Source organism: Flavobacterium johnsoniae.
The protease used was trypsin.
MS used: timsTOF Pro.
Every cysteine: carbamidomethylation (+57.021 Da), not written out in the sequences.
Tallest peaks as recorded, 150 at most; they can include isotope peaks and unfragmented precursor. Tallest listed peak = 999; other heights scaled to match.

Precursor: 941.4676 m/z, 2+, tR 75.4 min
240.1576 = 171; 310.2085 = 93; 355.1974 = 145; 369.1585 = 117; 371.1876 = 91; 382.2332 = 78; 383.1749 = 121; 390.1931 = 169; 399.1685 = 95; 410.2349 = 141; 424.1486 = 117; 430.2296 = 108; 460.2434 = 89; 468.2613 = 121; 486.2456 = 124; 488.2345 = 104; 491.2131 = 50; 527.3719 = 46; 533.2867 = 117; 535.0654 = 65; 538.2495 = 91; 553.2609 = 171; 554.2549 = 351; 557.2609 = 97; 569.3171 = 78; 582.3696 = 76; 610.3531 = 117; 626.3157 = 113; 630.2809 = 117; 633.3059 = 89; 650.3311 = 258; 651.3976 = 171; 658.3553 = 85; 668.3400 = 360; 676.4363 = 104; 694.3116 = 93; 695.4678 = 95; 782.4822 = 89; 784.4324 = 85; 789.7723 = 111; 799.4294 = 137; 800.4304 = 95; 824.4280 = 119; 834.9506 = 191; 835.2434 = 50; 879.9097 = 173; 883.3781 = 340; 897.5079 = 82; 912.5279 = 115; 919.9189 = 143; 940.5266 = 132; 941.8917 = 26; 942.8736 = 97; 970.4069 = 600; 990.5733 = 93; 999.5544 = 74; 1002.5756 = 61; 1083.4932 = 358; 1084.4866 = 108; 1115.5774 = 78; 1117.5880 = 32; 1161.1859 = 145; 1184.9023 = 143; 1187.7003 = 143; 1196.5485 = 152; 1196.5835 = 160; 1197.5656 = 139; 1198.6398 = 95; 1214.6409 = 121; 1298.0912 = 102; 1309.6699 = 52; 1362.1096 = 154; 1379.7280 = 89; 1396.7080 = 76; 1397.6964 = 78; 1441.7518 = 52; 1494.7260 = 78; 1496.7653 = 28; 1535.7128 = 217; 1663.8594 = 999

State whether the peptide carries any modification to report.
No, there is none to report.

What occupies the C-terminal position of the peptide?
Lysine, symbol K.

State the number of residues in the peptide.
Number of residues: 18.

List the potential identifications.
SMPAVSLLLSDGSAYDQK 99%

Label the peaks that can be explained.
int PAVS at 355.1974; b4-H2O at 369.1585; y3 at 390.1931; b5 at 486.2456; y4 at 553.2609; b7-H2O at 668.3400; y6-NH3 at 694.3116; b8 at 799.4294; b8 isotope at 800.4304; y8 at 883.3781; b9 at 912.5279; y9 at 970.4069; b10 at 999.5544; y10 at 1083.4932; y11 at 1196.5835; y12 at 1309.6699; y13 at 1396.7080; y16 at 1663.8594